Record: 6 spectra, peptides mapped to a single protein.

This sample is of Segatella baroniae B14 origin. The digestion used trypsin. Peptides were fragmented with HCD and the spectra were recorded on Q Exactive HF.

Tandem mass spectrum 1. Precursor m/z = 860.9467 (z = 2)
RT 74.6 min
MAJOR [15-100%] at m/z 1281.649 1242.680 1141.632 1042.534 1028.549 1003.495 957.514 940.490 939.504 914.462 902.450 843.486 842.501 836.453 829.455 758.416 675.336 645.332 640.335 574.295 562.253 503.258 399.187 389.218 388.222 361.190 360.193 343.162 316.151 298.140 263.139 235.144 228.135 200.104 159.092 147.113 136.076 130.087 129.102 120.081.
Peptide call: DSIYTLAQAIAANNQK
Conf.: 99%
Other candidates: nothing close
Peak assignments: 129.102 y1-H2O, 130.087 y1-NH3, 136.076 Imm-Y, 147.113 y1, 200.104 int. AQ, 298.140 b3-H2O, 316.151 b3, 389.218 y3, 503.258 y4, 562.253 b5-H2O, 574.295 y5, 645.332 y6, 675.336 b6-H2O, 758.416 y7, 829.455 y8, 940.490 y9-NH3, 957.514 y9, 1028.549 y10, 1141.632 y11, 1242.680 y12

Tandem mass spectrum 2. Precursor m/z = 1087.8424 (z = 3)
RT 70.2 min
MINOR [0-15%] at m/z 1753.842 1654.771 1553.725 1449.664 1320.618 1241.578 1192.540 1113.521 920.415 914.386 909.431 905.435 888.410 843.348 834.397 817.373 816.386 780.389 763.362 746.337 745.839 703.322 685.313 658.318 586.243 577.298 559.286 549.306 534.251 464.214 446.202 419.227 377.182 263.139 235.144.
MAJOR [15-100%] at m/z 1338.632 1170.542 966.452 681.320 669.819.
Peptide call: VYNSIADAATGESGTAVTSQPAGFGEVFDGSQK
Conf.: 99%
Other candidates: nothing close
Peak assignments: 235.144 a2, 263.139 b2, 377.182 b3, 419.227 y4, 446.202 b4-H2O, 464.214 b4, 534.251 y5, 549.306 a5, 559.286 b5-H2O, 577.298 b5, 669.819 y13²⁺, 681.320 y6, 746.337 b7-NH3, 763.362 b7, 780.389 y7, 816.386 b8-H2O, 817.373 b8-NH3, 834.397 b8, 888.410 b9-NH3, 905.435 b9, 909.431 y8, 966.452 y9, 1113.521 y10, 1170.542 y11, 1192.540 b12, 1241.578 y12, 1320.618 y13-H2O, 1338.632 y13, 1449.664 y14-NH3, 1553.725 y15, 1654.771 y16, 1753.842 y17

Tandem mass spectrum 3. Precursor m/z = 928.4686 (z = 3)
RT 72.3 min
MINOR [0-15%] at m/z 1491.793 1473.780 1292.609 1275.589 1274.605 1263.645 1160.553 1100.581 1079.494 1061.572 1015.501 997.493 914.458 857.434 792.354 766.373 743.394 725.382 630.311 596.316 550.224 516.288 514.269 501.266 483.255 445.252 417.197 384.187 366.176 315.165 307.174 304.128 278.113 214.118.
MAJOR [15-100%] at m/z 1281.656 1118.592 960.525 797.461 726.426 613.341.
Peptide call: NVTSVEINGTYNPIYGTYAIPAGNVR
Conf.: 99%
Other candidates: nothing close
Peak assignments: 214.118 b2, 278.113 int. YN, 307.174 y6²⁺, 315.165 b3, 384.187 b4-H2O, 417.197 int. TSVE, 445.252 y4, 483.255 b5-H2O, 501.266 b5, 516.288 y5, 596.316 y6-NH3, 613.341 y6, 630.311 b6, 725.382 b7-H2O, 726.426 y7, 743.394 b7, 797.461 y8, 857.434 b8, 914.458 b9, 960.525 y9, 997.493 b10-H2O, 1015.501 b10, 1061.572 y10, 1100.581 y11-H2O, 1118.592 y11, 1160.553 b11-H2O, 1263.645 y12-H2O, 1274.605 b12-H2O, 1275.589 b12-NH3, 1281.656 y12, 1292.609 b12, 1473.780 y14-H2O, 1491.793 y14

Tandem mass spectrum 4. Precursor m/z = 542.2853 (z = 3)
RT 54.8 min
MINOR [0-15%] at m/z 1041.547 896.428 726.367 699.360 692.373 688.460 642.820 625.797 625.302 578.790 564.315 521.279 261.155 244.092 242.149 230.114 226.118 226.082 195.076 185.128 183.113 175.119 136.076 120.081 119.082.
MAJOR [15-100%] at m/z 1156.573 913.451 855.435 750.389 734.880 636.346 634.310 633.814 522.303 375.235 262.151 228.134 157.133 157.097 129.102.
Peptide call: GVALQDKYNNFISR
Conf.: 99%
Other candidates: nothing close
Peak assignments: 120.081 Imm-F, 129.102 a2, 136.076 Imm-Y, 157.097 b2, 157.133 int. AL-CO, 175.119 y1, 185.128 int. AL, 228.134 b3, 242.149 int. LQ, 244.092 int. QD, 262.151 y2, 375.235 y3, 521.279 y8²⁺, 522.303 y4, 578.790 y9²⁺, 633.814 y10-H2O²⁺, 634.310 y10-NH3²⁺, 636.346 y5, 642.820 y10²⁺, 699.360 y11²⁺, 726.367 y12-NH3²⁺, 734.880 y12²⁺, 750.389 y6, 896.428 y7-NH3, 913.451 y7, 1041.547 y8, 1156.573 y9

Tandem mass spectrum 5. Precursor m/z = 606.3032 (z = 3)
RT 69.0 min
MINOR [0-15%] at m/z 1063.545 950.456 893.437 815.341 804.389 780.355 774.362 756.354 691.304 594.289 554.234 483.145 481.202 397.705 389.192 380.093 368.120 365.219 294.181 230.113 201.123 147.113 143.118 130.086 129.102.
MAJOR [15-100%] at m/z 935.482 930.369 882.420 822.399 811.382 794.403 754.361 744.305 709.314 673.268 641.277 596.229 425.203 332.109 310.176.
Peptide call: LLDHDDLIAGLSEDYK
Conf.: 99%
Other candidates: nothing close
Peak assignments: 129.102 y1-H2O, 130.086 y1-NH3, 147.113 y1, 201.123 int. LS, 310.176 y2, 332.109 int. SED, 368.120 int. DHD, 425.203 y3, 481.202 int. LDHD, 483.145 int. DHDD, 594.289 b5, 641.277 y5, 691.304 b6-H2O, 709.314 b6, 754.361 y6, 794.403 a7, 804.389 b7-H2O, 811.382 y7, 822.399 b7, 882.420 y8, 935.482 b8, 1063.545 b10

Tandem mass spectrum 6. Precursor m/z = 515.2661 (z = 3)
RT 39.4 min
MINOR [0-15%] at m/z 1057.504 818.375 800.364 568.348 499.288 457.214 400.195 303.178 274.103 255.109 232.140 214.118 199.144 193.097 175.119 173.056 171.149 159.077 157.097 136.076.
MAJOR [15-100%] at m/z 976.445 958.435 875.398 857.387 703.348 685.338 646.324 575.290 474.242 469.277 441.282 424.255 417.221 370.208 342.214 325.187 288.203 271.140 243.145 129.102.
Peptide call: VGGGVVVTGDGATGNAGR
Conf.: 99%
Other candidates: nothing close
Peak assignments: 129.102 a2, 157.097 b2, 159.077 int. TG, 171.149 int. VV-CO, 173.056 int. GD, 175.119 y1, 199.144 int. VV, 214.118 b3, 232.140 y2, 243.145 a4, 271.140 b4, 274.103 int. TGD, 303.178 y3, 342.214 a5, 370.208 b5, 400.195 y4-NH3, 417.221 y4, 441.282 a6, 457.214 y5-NH3, 469.277 b6, 474.242 y5, 568.348 b7, 575.290 y6, 646.324 y7, 685.338 y8-H2O, 703.348 y8, 800.364 y9-H2O, 818.375 y9, 857.387 y10-H2O, 875.398 y10, 958.435 y11-H2O, 976.445 y11, 1057.504 y12-H2O

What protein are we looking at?
Putative lipoprotein (PBR_1964, D8DWD4).

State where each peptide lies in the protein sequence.
DSIYTLAQAIAANNQK (64-79), LLDHDDLIAGLSEDYK (80-95), NVTSVEINGTYNPIYGTYAIPAGNVR (169-194), VGGGVVVTGDGATGNAGR (229-246), GVALQDKYNNFISR (489-502), VYNSIADAATGESGTAVTSQPAGFGEVFDGSQK (569-601).

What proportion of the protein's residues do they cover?
123 of 637 residues covered (19%).